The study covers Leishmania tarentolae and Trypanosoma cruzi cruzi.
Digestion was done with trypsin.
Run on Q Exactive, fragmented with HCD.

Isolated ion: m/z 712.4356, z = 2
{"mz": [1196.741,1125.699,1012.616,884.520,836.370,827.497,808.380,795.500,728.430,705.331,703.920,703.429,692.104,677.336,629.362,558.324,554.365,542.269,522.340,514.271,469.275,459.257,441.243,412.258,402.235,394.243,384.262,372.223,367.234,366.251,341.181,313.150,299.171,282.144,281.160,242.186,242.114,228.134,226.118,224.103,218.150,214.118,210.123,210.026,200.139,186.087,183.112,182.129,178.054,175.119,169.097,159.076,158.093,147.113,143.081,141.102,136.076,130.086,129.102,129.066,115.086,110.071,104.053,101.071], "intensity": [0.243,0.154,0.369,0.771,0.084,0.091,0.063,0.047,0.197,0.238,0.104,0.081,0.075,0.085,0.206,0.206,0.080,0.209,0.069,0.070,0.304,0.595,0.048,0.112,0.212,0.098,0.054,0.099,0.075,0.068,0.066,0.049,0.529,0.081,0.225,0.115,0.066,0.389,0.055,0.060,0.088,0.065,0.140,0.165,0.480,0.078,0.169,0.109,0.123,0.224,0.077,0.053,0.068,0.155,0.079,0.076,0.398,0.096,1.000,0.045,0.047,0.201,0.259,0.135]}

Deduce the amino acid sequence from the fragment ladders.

The precursor at m/z 712.4356, charge 2+, has a neutral mass of 1422.857 Da.

Beginning at water plus a proton (19.018), read the y ions from the C-terminus:
y1 147.113: +128.095 = K
y2 218.150: +71.037 = A
y4 402.235: +184.085 = perhaps P + S (order unknown)
y5 459.257: +57.022 = G
y6 558.324: +99.067 = V
y7 629.362: +71.038 = A
y8 728.430: +99.068 = V
y9 827.497: +99.067 = V
y10 884.520: +57.023 = G
y11 1012.616: +128.096 = K
y12 1125.699: +113.083 = L/I
y13 1196.741: +71.042 = A
Final y -> MH+: 227.12 = perhaps A + R, or L/I + N, or Q + V (order unknown)

Here is the b series, read from the N-terminus and starting from a proton (1.007):
b2 228.134: +227.127 = perhaps A + R, or L/I + N, or Q + V (order unknown)
b3 299.171: +71.037 = A
b4 412.258: +113.087 = L/I

So far the sequence reads [227.127 Da]ALKGVVAVG[184.085 Da]AK, with masses in place of the unread parts. Mass does not tell L from I, so L stands for either.

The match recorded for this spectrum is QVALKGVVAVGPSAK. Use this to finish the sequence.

The gap of 227.127 is QV, calculated 227.127.
The gap of 184.085 is PS, calculated 184.085.
Its calculated mass is 1422.856 Da, and the precursor gives 1422.857.

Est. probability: 0.99
Annotation:
147.113,y1
218.150,y2
402.235,y4
459.257,y5
558.324,y6
629.362,y7
728.430,y8
827.497,y9
884.520,y10
1012.616,y11
1125.699,y12
1196.741,y13
228.134,b2
299.171,b3
412.258,b4
129.102,y1-H2O
130.086,y1-NH3
441.243,y5-H2O
210.123,b2-H2O
281.160,b3-H2O
282.144,b3-NH3
394.243,b4-H2O
522.340,b5-H2O
101.071,a1
200.139,a2
384.262,a4
703.429,p-H2O²⁺
703.920,p-NH3²⁺
159.076,internal SA
224.103,internal GPS-H2O
242.114,internal GPS
242.186,internal LK
313.150,internal GPSA
341.181,internal VGPS